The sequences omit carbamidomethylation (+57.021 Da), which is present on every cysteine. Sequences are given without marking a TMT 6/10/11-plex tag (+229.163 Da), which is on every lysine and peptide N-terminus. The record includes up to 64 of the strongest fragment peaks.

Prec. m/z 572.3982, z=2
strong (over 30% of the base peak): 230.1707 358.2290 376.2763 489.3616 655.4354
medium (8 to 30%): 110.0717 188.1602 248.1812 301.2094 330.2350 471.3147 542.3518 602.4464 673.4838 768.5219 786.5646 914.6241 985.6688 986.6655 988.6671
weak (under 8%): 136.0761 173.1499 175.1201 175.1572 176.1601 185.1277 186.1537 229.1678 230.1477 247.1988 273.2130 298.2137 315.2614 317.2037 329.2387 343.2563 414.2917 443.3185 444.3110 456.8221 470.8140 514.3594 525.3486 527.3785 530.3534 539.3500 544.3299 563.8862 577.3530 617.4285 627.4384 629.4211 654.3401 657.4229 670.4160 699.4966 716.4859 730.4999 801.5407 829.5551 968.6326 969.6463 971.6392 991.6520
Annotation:
| m/z | ion |
|---|---|
| 376.2763 | y1+ +K |
| 489.3616 | y2+ +I |
| 602.4464 | y3+ +L |
| 673.4838 | y4+ +A |
| 786.5646 | y5+ +L |
| 301.2094 | b1+ +A |
| 358.2290 | b2+ +G |
| 471.3147 | b3+ +L |
| 542.3518 | b4+ +A |
| 655.4354 | b5+ +L |
| 768.5219 | b6+ +I |
| 273.2130 | a1+ |
| 330.2350 | a2+ |
| 443.3185 | a3+ |
| 514.3594 | a4+ |
| 627.4384 | a5+ |
| 563.8862 | precursor-NH3++ |
| 185.1277 | int(LA) |
| 298.2137 | int(LAL) |
| 230.1707 | whole tag |
Peptide matches: {"AGLALIK": "99%"}
Mass error: +2.2 ppm
Intensity explained: 64%
Bond coverage: 6 of 6
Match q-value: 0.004
Specificity: one end was not made by the enzyme
Stretches of unproven order: none

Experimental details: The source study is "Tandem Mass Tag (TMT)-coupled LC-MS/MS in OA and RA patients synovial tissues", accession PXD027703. Sampled organism(s): Homo sapiens. Experimental condition: run type: fraction series; material: synovial tissue; mixed groups: rheumatoid arthritis pools and osteoarthritis pools; extract: high pH reversed-phase peptide fraction. The enzyme used for digestion was trypsin. Fragmentation: HCD; instrument: Q Exactive.